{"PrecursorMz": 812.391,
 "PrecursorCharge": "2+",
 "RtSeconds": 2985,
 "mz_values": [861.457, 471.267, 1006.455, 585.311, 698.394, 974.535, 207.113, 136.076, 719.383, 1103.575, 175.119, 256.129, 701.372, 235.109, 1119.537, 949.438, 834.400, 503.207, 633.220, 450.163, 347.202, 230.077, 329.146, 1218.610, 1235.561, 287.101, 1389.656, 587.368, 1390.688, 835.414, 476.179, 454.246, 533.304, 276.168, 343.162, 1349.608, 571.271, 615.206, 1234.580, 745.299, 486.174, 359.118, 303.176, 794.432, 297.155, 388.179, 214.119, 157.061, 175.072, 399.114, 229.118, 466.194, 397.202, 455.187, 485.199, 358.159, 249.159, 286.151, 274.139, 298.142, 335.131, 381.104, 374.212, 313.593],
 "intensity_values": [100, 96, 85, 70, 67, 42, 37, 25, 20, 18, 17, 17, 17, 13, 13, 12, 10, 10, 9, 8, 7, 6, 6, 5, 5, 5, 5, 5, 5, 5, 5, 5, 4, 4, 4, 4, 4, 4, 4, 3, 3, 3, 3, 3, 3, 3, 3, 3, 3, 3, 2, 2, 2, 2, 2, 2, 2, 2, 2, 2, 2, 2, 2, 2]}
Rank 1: AYGNDELYLNPAQR
Match confidence: high
Bonds covered: 11 of 13
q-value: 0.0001
From protein: Major facilitator superfamily-related transporter, putative (PF3D7_0614300, C6KSY4)
Protein's organism: Plasmodium falciparum
Precursor neutral mass: 1622.767 Da
Residues the ladder does not order: A1-Y2, G3-N4
Fragment ions: Y immonium at 136.076, y1 at 175.119, a2 at 207.113, int(ND) at 230.077, b2 at 235.109, y2-NH3 at 286.151, int(GND) at 287.101, int(PAQ) at 297.155, y2 at 303.176, int(DEL) at 358.159, int(NDE) at 359.118, y3 at 374.212, int(YGND) at 450.163, y4-NH3 at 454.246, y4 at 471.267, y5 at 585.311, b6-NH3 at 633.220, y6 at 698.394, y7 at 861.457, y8 at 974.535, y9 at 1103.575, y10 at 1218.610, y12 at 1389.656

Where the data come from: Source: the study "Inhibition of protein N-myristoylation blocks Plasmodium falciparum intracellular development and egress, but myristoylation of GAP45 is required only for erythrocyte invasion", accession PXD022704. Sample species: Plasmodium falciparum 3D7. Enzyme: trypsin. Measured on Q Exactive.